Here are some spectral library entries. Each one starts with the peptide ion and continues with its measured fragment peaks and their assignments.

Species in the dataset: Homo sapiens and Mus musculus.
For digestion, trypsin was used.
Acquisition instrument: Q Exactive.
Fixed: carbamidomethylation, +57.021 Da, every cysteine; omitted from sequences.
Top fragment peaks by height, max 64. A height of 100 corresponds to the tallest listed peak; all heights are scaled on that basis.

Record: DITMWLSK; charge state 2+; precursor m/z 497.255
101.071 3
102.055 1
120.081 21
129.092 1
129.102 9 y1-H2O
130.065 3
130.086 3 y1-NH3
136.075 6
141.102 6
143.117 1
147.112 8 y1
153.091 1
156.101 6
157.096 1
159.091 16 immonium W
160.042 1
175.086 3
175.118 3
178.053 4
183.112 5
184.097 1
201.123 100 a2
205.100 3 internal TM-CO
210.024 3
213.147 6
216.134 4 y2-H2O
217.098 1
229.118 10 b2
231.158 2
233.095 3 internal TM
234.144 18 y2
235.107 23
249.158 3
263.102 3
272.174 4 internal WL-CO
275.171 1
300.170 1 internal WL
306.143 1
307.146 1
312.154 3 b3-H2O
318.127 3 internal MW
330.164 3 b3
347.228 9 y3
419.173 11 internal TMW
431.206 1
448.025 1
532.256 2 internal ITMW
533.309 12 y4
664.347 6 y5
728.380 1
729.380 4
765.395 23 y6
Estimated confidence: 99%

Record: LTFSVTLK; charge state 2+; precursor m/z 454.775
101.006 10
101.071 10
102.055 3
103.021 3
110.071 4
115.021 10
120.081 69 immonium F
121.973 11
123.989 19
125.107 11
129.102 41 y1-H2O
130.086 17 y1-NH3
134.993 5
136.075 13
142.122 48
147.112 31 y1
152.107 27
160.043 18
169.133 19
173.128 5 internal VT-CO
175.118 12
176.020 10
178.053 36
187.144 93 a2
192.014 15
197.128 12 b2-H2O
201.123 8 internal VT
210.024 38
212.021 4
212.039 5
215.139 43 b2
221.128 14 internal TF-CO
231.112 3 internal TF-H2O
235.107 6 internal FS
246.181 3
249.121 4 internal TF
252.035 48
254.031 6
260.195 22 y2
267.959 4
268.958 11
269.958 6
270.144 5 internal SVT-H2O
270.951 3
276.165 5
288.154 12 internal SVT
316.163 5
318.176 3
361.243 45 y3
371.969 5
373.969 4
383.226 4
417.213 19
435.224 9 internal TFSV
460.312 13 y4
462.979 10
463.976 3
547.343 45 y5
575.419 3
656.004 18
694.412 100 y6
794.309 5
795.458 57 y7
805.442 11
Estimated confidence: 99%

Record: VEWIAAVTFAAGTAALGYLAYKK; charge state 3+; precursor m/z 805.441
102.055 7 immonium E
120.081 18 immonium F
129.102 12 y1-H2O
130.065 4
136.075 7 immonium Y
143.117 4 internal AV-CO
147.113 6 y1
159.091 100 immonium W
171.112 6 internal AV
175.119 5
178.053 12
187.086 5
201.123 39 a2
210.025 11
221.128 6 internal TF-CO
229.118 42 b2
242.149 6 internal AAV
249.122 7 internal TF
255.149 10
256.167 5 internal IAA
272.176 31 internal WI-CO
275.207 5 y2
292.165 4 internal YK
300.172 12 internal WI
316.128 6 internal EW
320.160 6 internal TFA
325.186 6
343.199 4 internal AAVT
370.175 5
371.208 5 internal WIA
373.184 6
391.195 7 internal TFAA
411.200 4
415.196 34 b3
438.270 8 y3
442.244 5 internal WIAA
472.254 8
490.264 6
509.308 8 y4
528.281 4 b4
543.291 6
561.301 6
622.393 5 y5
699.391 4 y14^2
772.927 4 y15^2
773.421 5
823.446 8 y16^2
823.951 10 y16^2 iso1
842.474 18 y7
872.983 6 y17^2
908.498 5 y18^2
944.023 11 y19^2
944.522 17 y19^2 iso1
955.560 10 y8
1001.068 5
1026.597 14 y9
1051.559 9
1097.631 10 y10
1198.682 7 y11
1255.702 25 y12
1326.740 19 y13
1397.776 13 y14
1545.838 6
1646.884 6
Estimated confidence: 99%